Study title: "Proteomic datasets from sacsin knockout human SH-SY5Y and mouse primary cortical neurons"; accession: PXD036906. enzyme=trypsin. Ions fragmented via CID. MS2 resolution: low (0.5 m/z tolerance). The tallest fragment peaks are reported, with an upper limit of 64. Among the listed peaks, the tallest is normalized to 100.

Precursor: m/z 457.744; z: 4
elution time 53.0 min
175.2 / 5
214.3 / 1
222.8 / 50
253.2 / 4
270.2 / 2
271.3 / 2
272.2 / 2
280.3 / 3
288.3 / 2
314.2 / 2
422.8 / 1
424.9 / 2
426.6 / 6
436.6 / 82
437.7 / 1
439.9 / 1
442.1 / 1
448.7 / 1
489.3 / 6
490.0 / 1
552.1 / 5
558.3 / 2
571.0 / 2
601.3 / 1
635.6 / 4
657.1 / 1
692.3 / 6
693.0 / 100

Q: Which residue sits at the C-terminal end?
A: Arginine, i.e. R.

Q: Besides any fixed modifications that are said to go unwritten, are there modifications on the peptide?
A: Yes, namely a TMT 6/10/11-plex tag on the N-terminus.

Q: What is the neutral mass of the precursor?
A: Neutral mass = 4 × (m/z − 1.00728) = 1826.947 Da.

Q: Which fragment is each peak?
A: 175.2 [y1 +R] | 280.3 [y4^2+ +DIR] | 489.3 [b6^2+] | 571.0 [b7^2+ +Y] | 635.6 [b8^2+ +E] | 693.0 [b9^2+ +D]

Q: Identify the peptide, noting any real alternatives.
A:
1. [+229.1629]-RGIYEEYEDIRR | 99%

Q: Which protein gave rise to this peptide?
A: Tyrosine-protein phosphatase non-receptor type 9 (Ptpn9, O35239), residues 301 to 312.

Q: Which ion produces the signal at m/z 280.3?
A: It is y4^2+ at m/z 280.3: the last 4 residues (DIRR), charge 2+.

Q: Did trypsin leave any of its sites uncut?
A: 2: after R1 and R11.

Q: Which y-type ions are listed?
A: y1 and y4.